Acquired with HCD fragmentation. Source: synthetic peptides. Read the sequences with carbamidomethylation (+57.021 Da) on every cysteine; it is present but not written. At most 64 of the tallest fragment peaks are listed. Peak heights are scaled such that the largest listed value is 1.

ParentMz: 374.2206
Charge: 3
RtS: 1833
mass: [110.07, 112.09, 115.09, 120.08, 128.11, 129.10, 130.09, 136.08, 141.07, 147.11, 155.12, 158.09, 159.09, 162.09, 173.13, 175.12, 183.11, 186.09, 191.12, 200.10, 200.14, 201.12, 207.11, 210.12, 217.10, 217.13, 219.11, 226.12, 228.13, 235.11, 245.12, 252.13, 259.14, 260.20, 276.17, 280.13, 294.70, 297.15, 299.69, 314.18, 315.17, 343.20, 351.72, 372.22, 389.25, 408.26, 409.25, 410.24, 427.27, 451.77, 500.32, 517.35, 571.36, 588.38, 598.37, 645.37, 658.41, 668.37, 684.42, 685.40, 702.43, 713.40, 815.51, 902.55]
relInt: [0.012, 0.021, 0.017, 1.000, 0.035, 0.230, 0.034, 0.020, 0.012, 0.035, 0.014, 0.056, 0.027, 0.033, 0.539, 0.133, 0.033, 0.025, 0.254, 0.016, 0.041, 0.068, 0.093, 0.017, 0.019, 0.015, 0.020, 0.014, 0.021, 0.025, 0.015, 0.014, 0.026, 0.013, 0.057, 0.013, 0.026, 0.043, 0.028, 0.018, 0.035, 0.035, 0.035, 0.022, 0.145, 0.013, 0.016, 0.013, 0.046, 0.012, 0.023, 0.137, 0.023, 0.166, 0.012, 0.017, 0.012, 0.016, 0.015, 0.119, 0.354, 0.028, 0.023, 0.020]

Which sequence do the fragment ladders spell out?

The neutral mass of the precursor (m/z 374.2206, 3+) is 1119.640 Da.

y ladder as read from the C-terminus, with water plus a proton (19.018) as the base:
y1 175.12: +156.10 = R
y2 276.17: +101.05 = T
y3 389.25: +113.08 = L/I
y4 517.35: +128.10 = K
y5 588.38: +71.03 = A
y6 702.43: +114.05 = N
y7 815.51: +113.08 = L/I
y8 902.55: +87.04 = S
Delta (MH+ - last y): 218.10 = a gap that fits A + F (order open)

Together the steps give [gap 218.10]SLNAKLTR, with each open stretch written as its mass. Leu and Ile weigh the same, so both are written L.

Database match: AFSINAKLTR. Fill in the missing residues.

218.10 = AF (calculated 218.106)
Its calculated mass is 1119.640 Da, and the precursor gives 1119.640.

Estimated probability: 99%
Assigned peaks:
y1	175.12
y2	276.17
y3	389.25
y4	517.35
y5	588.38
y5++	294.70
y6	702.43
y6++	351.72
y7	815.51
y7++	408.26
y8	902.55
y8++	451.77
b2	219.11
y1-NH3	158.09
y2-NH3	259.14
y3-NH3	372.22
y4-NH3	500.32
y5-NH3	571.36
y6-H2O	684.42
y6-NH3	685.40
y6-NH3++	343.20
a2	191.12
internal SI-CO	173.13
internal SI-H2O	183.11
internal NA	186.09
internal AK	200.14
internal SI	201.12
internal FS-CO	207.11
internal FS-H2O	217.10
internal IN	228.13
internal FS	235.11
internal SIN-H2O	297.15
internal NAK	314.18
internal SIN	315.17
internal INAK	427.27
immonium R-NH3	112.09
immonium F	120.08